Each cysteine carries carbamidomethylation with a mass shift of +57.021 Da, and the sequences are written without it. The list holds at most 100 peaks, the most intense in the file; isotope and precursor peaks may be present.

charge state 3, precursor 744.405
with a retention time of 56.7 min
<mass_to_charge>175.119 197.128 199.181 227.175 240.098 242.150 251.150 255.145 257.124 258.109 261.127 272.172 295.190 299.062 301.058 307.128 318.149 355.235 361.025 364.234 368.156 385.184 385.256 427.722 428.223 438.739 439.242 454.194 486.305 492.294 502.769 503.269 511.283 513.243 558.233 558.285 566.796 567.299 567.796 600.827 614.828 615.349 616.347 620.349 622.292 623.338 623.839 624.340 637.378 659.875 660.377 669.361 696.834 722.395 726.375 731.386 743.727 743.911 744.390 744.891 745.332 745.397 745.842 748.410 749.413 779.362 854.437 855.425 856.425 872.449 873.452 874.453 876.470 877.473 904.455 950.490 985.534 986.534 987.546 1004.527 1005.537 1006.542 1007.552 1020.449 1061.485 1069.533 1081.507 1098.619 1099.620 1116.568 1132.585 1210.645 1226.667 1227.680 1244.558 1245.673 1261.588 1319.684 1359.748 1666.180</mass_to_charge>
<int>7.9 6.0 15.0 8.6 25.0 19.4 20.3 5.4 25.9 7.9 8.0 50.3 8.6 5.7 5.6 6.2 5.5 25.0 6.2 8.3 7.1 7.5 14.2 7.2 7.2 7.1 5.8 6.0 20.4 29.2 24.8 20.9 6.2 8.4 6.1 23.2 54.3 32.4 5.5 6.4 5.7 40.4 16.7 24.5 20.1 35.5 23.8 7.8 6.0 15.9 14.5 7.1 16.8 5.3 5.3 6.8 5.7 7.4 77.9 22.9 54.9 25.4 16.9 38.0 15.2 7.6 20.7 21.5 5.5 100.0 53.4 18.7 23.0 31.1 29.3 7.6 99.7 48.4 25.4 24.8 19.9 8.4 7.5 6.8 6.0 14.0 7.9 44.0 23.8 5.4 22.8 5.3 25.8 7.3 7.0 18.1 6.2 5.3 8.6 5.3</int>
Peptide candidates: {"IHLQQQQQQLLQEETLPR picked at isotope +1": "fairly confident, 90%"}
Modified residues: none | Explained intensity: 73% | Protein match: LIM domain-containing protein 1 (LIMD1, Q9UGP4) | Protein positions: 55-72 | Protein's organism: Homo sapiens | Observed mass: 2230.193 Da (M+1 peak) | Order taken from the database: I1-H2, Q12-E13
Fragment annotation:
mz,ion
872.45,y7
985.53,y8
566.80,b9++
873.45,y7 13C
272.17,y2
986.53,y8 13C
1098.62,y9
615.35,y5
748.41,b6
623.34,b10++
567.30,b9++ 13C
877.47,b7 13C
492.29,b4
257.12,int(QQ)
1226.67,y10
987.55,y8 13C2
355.24,int(QLL)
240.10,int(QE-H2O)
1004.53,b8
502.77,b8++
620.35,b5
623.84,b10++ 13C
1099.62,y9 13C
558.29,b9-NH3++
876.47,b7
1132.59,b9
855.43,y7-NH3
503.27,b8++ 13C
854.44,y7-H2O
486.31,y4
251.15,b2
1005.54,b8 13C
242.15,int(LQ)
874.45,y7 13C2
1245.67,b10
616.35,y5 13C
749.41,b6 13C
199.18,int(LL-CO)
385.26,y3
227.18,int(LL)
513.24,int(QQQQ)
1006.54,b8 13C2
364.23,b3
175.12,y1
258.11,int(QE)
624.34,b10++ 13C2
1007.55,b8 13C3
385.18,int(QQQ)
1227.68,y10 13C
428.22,y7-H2O++ 13C
427.72,y7-H2O++
438.74,b7++
669.36,y11-NH3++
731.39,b6-NH3
439.24,b7++ 13C
614.83,b10-NH3++
567.80,b9++ 13C2
856.43,y7-NH3 13C
255.15,y2-NH3
726.38,y6-H2O

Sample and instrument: Source species: Homo sapiens. The sample: strain: A549; material: cells; treatment: TNF-alpha; extract: FLAG-TNF receptor complex pull-down, in-gel digestion; method: SILAC labelling; fraction: 4. Peptides were generated by digestion with trypsin. How were the ions fragmented? By HCD.